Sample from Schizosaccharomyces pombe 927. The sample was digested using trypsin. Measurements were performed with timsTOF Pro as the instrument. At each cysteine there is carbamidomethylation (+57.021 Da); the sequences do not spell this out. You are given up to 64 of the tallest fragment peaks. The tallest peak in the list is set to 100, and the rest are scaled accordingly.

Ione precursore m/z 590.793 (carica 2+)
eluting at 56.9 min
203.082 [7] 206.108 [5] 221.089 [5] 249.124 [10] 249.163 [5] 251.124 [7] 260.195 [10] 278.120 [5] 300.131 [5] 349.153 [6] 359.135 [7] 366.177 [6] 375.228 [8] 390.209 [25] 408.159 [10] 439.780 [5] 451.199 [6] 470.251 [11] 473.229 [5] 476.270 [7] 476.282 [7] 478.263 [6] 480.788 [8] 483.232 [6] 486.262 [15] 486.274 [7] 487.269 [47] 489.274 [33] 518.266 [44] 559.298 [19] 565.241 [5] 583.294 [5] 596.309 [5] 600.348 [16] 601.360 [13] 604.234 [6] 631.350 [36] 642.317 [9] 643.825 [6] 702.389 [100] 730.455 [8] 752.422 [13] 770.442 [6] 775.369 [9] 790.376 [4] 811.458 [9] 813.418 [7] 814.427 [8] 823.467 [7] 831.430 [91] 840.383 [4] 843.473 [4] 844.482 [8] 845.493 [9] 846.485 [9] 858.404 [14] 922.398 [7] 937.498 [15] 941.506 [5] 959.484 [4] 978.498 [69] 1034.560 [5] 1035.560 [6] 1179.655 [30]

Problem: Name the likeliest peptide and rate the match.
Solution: AMFEALQSQR
Probability correct: 0.99

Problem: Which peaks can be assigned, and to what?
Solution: 203.082 (b2+), 390.209 (y3+), 408.159 (internal-MFE), 518.266 (y4+), 631.350 (y5+), 702.389 (y6+), 813.418 (y7-H2O+), 814.427 (y7-H2O+ isotope), 831.430 (y7+), 978.498 (y8+)
Probable second peptide in the scan: M[Oxidation]PNAYLTDLK [z=2] - 260.195 (y2+), 359.135 (b3+), 476.270 (y4+), 752.422 (y6+), 922.398 (b8+), 937.498 (y8+)